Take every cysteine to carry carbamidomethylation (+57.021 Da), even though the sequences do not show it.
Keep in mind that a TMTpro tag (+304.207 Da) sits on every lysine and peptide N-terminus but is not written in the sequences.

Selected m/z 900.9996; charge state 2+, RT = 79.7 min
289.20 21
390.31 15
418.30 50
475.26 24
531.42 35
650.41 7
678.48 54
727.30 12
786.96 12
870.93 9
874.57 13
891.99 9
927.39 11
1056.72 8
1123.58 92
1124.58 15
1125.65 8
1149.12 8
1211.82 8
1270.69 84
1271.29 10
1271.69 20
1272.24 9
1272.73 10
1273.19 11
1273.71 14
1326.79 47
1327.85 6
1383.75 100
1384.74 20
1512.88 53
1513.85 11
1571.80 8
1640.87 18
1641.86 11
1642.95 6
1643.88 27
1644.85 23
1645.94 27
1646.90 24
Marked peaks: y_2 +NR at 289.20; y_4 +AD at 475.26; y_6 +HD at 727.30; y_8 +SI at 927.39; y_10 +PV at 1123.58; y_11 +F at 1270.69; y_12 +I at 1383.75; b_1 +I at 418.30; b_2 +I at 531.42; b_3 +F at 678.48; b_5 +PV at 874.57; b_8 +SIH at 1211.82; b_9 +D at 1326.79; b_11 +AD at 1512.88; b_7-H2O at 1056.72; a_1 at 390.31; a_3 at 650.41; p-H2O++ at 891.99; y_10 iso1 at 1124.58; b_9 iso1 at 1327.85; y_12 iso1 at 1384.74; b_11 iso1 at 1513.85
Best match: IIFPVSIHDADNR
Confidence: firm, 99%
Modified residues: only the fixed ones; Chemical formula: C75[13C]7H130N20[15N]2O23; Calculated mass: 1799.9855 Da; Precursor error: -0.5 ppm; Share of listed intensity explained: 73%; Cleavages seen: 8 of 12; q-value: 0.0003; From protein: Tellurium resistance protein TerD (KY5_2443c, A0A291Q6W0); Residues: 104-116; Species: Streptomyces formicae; Residues the ladder does not order: P4-V5, S6-I7, A10-D11, N12-R13

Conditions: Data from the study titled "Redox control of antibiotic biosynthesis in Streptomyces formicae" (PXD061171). Sample organism: Streptomyces formicae. The sample: material: whole-cell biomass; medium: SFM agar; time: 5 days growth. Digestion of the proteins employed trypsin. Instrument and fragmentation method: Orbitrap Eclipse, CID. MS2 resolution: low (0.5 m/z tolerance).